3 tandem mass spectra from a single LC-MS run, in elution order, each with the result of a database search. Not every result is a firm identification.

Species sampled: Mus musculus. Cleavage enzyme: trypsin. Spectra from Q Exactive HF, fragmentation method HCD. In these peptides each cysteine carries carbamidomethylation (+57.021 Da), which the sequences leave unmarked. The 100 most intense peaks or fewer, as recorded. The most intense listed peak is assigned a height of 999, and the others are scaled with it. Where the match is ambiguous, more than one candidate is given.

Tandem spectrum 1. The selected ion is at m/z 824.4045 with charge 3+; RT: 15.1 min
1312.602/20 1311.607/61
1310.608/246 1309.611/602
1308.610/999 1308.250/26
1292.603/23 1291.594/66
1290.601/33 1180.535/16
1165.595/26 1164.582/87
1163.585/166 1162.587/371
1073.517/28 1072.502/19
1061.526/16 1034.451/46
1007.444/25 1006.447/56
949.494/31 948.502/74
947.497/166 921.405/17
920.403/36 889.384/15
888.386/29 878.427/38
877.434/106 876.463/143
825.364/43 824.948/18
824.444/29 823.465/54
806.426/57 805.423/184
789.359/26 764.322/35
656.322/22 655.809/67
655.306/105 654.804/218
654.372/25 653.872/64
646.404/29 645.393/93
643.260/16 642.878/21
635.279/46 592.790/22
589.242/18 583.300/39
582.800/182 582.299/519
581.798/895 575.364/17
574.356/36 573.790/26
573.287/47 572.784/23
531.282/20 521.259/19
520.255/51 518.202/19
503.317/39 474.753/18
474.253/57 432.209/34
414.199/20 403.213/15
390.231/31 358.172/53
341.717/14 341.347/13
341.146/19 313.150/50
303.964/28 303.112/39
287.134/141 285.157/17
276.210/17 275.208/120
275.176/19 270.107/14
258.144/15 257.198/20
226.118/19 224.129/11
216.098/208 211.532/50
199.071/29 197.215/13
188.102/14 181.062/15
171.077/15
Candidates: no confident match

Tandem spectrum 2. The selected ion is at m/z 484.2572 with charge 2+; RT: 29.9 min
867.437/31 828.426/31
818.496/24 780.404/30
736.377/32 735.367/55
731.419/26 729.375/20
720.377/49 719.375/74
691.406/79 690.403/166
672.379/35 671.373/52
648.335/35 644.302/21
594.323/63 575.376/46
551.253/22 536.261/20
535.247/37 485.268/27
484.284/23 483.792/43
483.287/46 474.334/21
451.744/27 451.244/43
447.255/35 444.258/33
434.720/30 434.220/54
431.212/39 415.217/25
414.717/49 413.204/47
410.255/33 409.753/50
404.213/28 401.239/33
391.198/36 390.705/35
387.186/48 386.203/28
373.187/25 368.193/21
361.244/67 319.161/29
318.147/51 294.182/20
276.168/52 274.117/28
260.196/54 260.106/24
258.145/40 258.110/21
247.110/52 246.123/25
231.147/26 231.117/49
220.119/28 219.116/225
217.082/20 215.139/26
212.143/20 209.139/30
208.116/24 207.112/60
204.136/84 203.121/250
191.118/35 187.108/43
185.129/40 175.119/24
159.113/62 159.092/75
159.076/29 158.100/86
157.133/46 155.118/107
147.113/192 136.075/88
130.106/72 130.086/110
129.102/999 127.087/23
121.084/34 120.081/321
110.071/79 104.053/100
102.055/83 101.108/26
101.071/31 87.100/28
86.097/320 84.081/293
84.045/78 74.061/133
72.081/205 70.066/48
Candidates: {"VSWFKDGK via the M+1 peak": "very likely, 95%"}
PTMs: none
Bonds covered: 7 of 7
Species: Mus musculus
Interpreted peaks: y1 +K = 147.113 | y2 +G = 204.136 | y3 +D = 319.161 | y4 +K = 447.255 | y5 +F = 594.323 | y6 +W = 780.404 | y6^2 = 390.705 | y7 +S = 867.437 | y7^2 = 434.220 | b2 +VS = 187.108 | b3 +W = 373.187 | y1-H2O = 129.102 | y1-NH3 = 130.086 | a2 = 159.113 | internal-FKD = 391.198 | imm. V = 72.081 | imm. K-NH3 = 84.081 | imm. K = 101.108 | imm. F = 120.081 | imm. W = 159.092 | imm. F M+1 = 121.084 | y1-H2O M+1 = 130.106 | y7^2 M+1 = 434.720

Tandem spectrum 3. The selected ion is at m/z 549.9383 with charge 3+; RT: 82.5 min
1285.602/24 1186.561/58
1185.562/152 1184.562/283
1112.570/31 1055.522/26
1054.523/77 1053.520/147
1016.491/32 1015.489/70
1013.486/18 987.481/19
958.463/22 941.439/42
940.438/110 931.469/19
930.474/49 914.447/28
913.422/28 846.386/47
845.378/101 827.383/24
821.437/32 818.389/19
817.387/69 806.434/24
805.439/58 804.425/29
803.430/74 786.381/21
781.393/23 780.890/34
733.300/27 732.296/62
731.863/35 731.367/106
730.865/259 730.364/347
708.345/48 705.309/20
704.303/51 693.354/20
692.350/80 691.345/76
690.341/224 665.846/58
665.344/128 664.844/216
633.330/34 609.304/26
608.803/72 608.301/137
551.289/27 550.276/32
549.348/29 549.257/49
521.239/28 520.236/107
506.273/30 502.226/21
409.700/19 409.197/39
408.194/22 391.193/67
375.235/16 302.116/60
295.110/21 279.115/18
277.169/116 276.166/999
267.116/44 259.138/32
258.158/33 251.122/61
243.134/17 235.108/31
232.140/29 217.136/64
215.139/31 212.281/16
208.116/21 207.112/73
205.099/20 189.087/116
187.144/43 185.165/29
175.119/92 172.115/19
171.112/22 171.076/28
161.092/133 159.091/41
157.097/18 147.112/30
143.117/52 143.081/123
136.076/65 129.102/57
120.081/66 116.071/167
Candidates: no peptide assigned